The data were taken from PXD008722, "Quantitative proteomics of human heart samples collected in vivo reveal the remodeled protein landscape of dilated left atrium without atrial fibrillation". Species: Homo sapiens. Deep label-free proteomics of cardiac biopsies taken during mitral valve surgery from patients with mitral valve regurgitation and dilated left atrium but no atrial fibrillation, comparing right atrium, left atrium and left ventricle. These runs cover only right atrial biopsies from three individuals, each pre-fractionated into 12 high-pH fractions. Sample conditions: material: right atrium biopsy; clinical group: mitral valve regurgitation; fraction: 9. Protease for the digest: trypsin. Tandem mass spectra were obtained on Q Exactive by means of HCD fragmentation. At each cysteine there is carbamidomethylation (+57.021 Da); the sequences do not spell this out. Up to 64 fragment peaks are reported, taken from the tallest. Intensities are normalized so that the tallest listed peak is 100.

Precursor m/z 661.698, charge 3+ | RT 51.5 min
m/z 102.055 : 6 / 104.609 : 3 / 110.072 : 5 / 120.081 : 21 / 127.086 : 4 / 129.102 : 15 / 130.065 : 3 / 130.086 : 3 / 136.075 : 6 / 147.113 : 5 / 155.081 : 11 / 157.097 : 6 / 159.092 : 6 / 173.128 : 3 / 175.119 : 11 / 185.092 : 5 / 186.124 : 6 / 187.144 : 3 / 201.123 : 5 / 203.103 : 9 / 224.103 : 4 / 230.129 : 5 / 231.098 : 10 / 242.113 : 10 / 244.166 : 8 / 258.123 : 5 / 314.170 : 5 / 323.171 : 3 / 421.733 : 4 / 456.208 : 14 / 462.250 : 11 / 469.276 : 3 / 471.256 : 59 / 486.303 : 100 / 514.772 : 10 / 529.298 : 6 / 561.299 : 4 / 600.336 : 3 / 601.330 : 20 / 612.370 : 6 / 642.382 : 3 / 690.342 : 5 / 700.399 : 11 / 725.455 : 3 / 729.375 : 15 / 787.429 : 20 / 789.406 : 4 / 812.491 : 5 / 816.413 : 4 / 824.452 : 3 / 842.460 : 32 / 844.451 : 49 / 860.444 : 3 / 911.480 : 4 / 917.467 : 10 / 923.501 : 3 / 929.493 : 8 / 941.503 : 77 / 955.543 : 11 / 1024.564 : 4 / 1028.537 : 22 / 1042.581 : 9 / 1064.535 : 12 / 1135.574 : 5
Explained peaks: 175.119 is y1 +R | 486.303 is y4 +PLT | 601.330 is y5 +D | 700.399 is y6 +V | 787.429 is y7 +S | 844.451 is y8 +G | 941.503 is y9 +P | 471.256 is y9^2+ | 1028.537 is y10 +S | 514.772 is y10^2+ | 231.098 is b2 +TE | 529.298 is b5 +GKI | 600.336 is b6 +A | 729.375 is b7 +E | 842.460 is b8 +L | 421.733 is b8^2+ | 955.543 is b9 +L | 1042.581 is b10 +S | 186.124 is y3-H2O^2+ | 469.276 is y4-NH3 | 923.501 is y9-H2O | 462.250 is y9-H2O^2+ | 824.452 is b8-H2O | 1024.564 is b10-H2O | 789.406 is b16-NH3^2+ | 203.103 is a2 | 127.086 is internal PG-CO | 155.081 is internal PG | 157.097 is internal SP-CO | 173.128 is internal LS-CO | 185.092 is internal SP | 201.123 is internal LS | 224.103 is internal SPG-H2O | 242.113 is internal SPG | 314.170 is internal IAE | 456.208 is internal PGSVD | 102.055 is imm. E
Call: TEGKIAELLSPGSVDPLTR (very high)
Modifications: none
Formula: C86H147N23O30
Calculated mass: 1982.0684 Da
Bond coverage: 13 of 18
From protein: Serpin B6 (SERPINB6, P35237)
Location: 142-160
Protein's organism: Homo sapiens
Observed mass: 1982.072 Da
Order not fixed by the main ion series: T1-E2, G3-I5, P16-T18